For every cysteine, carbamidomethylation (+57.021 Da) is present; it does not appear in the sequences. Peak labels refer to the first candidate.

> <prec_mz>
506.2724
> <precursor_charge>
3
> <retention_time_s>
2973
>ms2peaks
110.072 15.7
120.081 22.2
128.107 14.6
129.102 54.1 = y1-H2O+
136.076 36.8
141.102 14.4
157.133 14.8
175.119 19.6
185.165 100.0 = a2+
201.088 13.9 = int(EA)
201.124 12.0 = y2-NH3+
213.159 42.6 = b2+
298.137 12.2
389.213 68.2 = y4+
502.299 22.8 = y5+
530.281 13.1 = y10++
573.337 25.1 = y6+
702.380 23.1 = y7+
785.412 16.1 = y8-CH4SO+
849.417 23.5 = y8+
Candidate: VLASSPIM(+15.99)EAIGNAK (near certain, 99%)
Mods: oxidation on M8
Formula: C65H113N17O22S
Calculated mass: 1515.7967 Da
Mass error: -0.9 ppm
From protein: Unconventional myosin-Vb (MYO5B, Q9ULV0)
Measured neutral mass: 1515.795 Da

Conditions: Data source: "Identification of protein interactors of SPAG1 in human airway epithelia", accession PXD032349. Sample species: Homo sapiens. Enzymatic digestion was performed using trypsin. Fragment spectra were generated by HCD and measured on Q Exactive HF.